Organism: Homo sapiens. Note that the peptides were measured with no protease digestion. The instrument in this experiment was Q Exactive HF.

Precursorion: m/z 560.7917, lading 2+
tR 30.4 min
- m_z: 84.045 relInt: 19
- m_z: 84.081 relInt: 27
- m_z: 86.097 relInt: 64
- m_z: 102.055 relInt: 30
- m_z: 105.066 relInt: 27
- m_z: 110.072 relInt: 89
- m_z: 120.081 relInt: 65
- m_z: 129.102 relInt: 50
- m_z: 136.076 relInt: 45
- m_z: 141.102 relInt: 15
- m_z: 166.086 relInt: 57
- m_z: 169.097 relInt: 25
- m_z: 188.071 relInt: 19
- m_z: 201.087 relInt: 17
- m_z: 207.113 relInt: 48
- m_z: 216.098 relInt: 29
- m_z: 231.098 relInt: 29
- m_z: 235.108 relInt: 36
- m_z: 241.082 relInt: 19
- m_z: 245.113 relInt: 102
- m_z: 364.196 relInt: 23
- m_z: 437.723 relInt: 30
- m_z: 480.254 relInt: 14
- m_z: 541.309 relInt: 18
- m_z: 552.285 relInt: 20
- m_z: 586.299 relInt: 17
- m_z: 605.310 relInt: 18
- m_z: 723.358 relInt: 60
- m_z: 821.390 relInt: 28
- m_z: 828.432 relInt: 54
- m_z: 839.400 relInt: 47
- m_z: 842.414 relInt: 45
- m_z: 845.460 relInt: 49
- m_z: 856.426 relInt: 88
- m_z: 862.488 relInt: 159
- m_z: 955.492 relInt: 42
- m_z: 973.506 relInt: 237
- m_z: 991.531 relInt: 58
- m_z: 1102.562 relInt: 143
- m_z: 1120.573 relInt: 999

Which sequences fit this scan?
EEGRVREVF (99%)

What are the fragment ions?
166.086 → y(1)
862.488 → y(7)
991.531 → y(8)
364.196 → b(6)^2+
856.426 → b(7)
955.492 → b(8)
845.460 → y(7)-17
241.082 → b(2)-18
839.400 → b(7)-17
102.055 → a(1)
231.098 → a(2)
828.432 → a(7)
1120.573 → prec
84.045 → imm(E-18)
120.081 → imm(F)

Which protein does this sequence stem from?
Branched-chain-amino-acid aminotransferase, mitochondrial (BCAT2, O15382), residues 328 to 336.

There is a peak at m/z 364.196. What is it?
The peak at m/z 364.196 is the ion b(6)^2+, which here means the first 6 residues (EEGRVR), charge 2+.